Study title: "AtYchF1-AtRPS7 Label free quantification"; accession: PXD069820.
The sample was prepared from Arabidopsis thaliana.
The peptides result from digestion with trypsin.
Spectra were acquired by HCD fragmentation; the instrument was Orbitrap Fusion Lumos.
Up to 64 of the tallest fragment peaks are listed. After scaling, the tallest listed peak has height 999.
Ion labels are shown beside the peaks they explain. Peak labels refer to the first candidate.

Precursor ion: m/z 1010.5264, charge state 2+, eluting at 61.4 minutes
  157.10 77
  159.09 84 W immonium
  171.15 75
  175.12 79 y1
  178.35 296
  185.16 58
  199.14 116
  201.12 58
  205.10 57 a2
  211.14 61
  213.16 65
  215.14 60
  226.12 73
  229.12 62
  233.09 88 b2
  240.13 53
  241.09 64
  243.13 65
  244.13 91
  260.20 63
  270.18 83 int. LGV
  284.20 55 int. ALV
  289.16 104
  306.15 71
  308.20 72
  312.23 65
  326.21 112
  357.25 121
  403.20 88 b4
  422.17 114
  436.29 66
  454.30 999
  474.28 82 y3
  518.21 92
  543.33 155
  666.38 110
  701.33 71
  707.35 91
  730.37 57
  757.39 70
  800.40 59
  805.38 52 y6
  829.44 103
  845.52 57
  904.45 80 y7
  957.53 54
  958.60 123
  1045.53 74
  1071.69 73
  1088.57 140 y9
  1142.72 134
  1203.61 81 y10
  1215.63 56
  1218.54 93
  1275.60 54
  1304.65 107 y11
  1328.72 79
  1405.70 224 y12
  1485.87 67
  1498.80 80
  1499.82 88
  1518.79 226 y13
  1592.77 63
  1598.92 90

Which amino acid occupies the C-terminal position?
Arginine [R].

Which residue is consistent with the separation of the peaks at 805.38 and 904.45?
A residue mass of 99.07, that of valine (V), matches the observed gap of 99.07.

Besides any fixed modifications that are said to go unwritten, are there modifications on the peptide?
No, there is none to report.

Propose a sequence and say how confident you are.
- TMLGVITTDALVESDIWR 0.99

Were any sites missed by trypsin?
Count: 0.

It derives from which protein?
Arginine biosynthesis bifunctional protein ArgJ, chloroplastic (At2g37500, Q9ZUR7), residues 249 to 266; the same sequence is also encoded elsewhere (other genes: 1).